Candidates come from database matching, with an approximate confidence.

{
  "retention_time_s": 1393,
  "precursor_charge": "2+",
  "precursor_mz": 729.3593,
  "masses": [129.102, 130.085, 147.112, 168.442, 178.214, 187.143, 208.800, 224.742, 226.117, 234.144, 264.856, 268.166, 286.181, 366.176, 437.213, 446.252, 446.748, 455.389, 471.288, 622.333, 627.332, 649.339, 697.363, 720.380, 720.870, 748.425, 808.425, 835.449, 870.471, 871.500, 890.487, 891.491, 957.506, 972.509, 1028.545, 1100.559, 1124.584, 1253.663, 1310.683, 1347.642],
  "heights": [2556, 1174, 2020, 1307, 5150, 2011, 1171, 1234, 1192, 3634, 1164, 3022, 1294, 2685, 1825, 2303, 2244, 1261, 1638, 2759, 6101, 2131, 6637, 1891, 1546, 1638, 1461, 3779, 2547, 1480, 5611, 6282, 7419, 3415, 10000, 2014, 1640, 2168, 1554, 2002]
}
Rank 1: M[Oxidation]GPGAASGGERPNLK (confidence 99%)
PTMs: oxidation on M1
Elemental formula: C59H100N20O21S
Calculated mass: 1456.7093 Da
Mass error: -3.6 ppm
Intensity explained: 44%
Cleavages seen: 7 of 14
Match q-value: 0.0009
Neutral mass: 1456.704 Da
Residues whose order the peaks leave open: P3-A5, G8-R11, P12-L14
Peaks accounted for:
129.102	y1-18
130.085	y1-17
147.112	y1
226.117	int(PGA)
366.176	b5-64
437.213	b6-64
471.288	y4
627.332	y13^2
697.363	p-64^2
870.471	y8
957.506	y9
1028.545	y10
1253.663	y13
1310.683	y14

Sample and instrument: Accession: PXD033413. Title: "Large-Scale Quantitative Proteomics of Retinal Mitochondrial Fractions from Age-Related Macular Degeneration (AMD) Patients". This sample is of Homo sapiens origin. Proteins were cut into peptides with trypsin. Tandem mass spectra were obtained on Orbitrap Fusion Lumos.